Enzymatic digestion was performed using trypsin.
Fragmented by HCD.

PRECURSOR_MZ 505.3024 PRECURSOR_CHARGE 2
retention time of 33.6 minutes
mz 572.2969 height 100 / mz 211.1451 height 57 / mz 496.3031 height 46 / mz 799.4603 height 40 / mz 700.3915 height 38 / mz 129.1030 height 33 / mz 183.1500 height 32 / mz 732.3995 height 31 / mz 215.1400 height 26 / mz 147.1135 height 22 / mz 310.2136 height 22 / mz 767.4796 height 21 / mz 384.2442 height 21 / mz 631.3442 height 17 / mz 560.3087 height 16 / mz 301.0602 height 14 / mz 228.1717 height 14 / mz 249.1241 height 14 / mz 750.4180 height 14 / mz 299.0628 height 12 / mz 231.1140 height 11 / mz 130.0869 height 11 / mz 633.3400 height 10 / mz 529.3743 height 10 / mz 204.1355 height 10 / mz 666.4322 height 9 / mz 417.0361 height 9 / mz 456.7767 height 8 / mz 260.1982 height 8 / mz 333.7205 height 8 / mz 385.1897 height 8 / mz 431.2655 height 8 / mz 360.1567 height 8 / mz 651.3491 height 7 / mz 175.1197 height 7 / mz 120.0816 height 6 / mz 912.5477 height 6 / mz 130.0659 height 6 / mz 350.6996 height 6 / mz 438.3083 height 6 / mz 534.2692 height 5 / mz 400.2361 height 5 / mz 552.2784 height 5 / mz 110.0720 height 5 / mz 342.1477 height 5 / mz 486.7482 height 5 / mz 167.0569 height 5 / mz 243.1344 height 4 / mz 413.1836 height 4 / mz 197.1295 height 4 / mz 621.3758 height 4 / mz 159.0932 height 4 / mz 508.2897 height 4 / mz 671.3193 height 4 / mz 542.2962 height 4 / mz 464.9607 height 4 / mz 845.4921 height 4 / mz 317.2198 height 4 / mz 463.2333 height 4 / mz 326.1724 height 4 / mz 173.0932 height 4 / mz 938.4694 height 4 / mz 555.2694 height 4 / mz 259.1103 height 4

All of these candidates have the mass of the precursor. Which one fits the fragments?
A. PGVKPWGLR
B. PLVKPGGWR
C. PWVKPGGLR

Answer: B (PLVKPGGWR). Tally of matched b and y ions: 3 for A, 11 for B and 3 for C.

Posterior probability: 0.99
Fragment matches: imm. W at 159.0932; y1 at 175.1197; a2 at 183.1500; b2 at 211.1451; internal VK at 228.1717; b3 at 310.2136; y6(2+) at 350.6996; y7(2+) at 400.2361; b4 at 438.3083; y8(2+) at 456.7767; y5-NH3 at 555.2694; y5 at 572.2969; y6 at 700.3915; y7 at 799.4603; y8 at 912.5477
Further peaks fit a co-eluting peptide: EITHAVVIK, charge 2, m/z 505.31; its peaks: y1 at 147.1135; b2 at 243.1344; y2 at 260.1982; y5 at 529.3743; b5 at 552.2784; b6 at 651.3491; y6 at 666.4322; b7 at 750.4180; y7 at 767.4796